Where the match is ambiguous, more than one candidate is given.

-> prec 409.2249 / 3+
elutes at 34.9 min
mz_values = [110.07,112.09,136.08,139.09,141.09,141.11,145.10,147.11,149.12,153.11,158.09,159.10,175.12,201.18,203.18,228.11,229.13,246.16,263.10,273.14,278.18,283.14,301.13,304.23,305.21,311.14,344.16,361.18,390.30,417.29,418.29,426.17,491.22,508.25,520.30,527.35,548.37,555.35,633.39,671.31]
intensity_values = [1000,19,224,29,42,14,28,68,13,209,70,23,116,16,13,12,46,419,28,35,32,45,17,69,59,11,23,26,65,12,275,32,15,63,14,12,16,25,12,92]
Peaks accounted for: 175.12 is y1, 246.16 is y2, 361.18 is y3, 508.25 is y4, 671.31 is y5, 418.29 is b1, 555.35 is b2, 278.18 is b2(2+), 158.09 is y1-NH3, 229.13 is y2-NH3, 344.16 is y3-NH3, 491.22 is y4-NH3, 390.30 is a1, 263.10 is internal FD, 273.14 is internal HY-CO, 283.14 is internal YF-CO, 301.13 is internal HY, 311.14 is internal YF, 426.17 is internal YFD, 110.07 is immonium H, 112.09 is immonium R-NH3, 136.08 is immonium Y
Peptide matches:
1) [iTRAQ8plex]-LHYFDAR (99%)
Modified residues: an iTRAQ 8-plex tag on the N-terminus; Chemical formula: C50[13C]7H84N15[15N]O14; Monoisotopic mass: 1224.6558 Da; Explained intensity: 80%; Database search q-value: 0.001; Residues whose order the peaks leave open: none

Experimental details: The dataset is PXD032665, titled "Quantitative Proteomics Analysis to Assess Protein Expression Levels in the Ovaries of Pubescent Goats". Species: Capra hircus. Sample conditions: strain: Anhui white goat; material: ovary; itraq mix: prepubertal and pubertal ovaries. The proteins had been digested by trypsin. Mass spectrometer used: Q Exactive HF.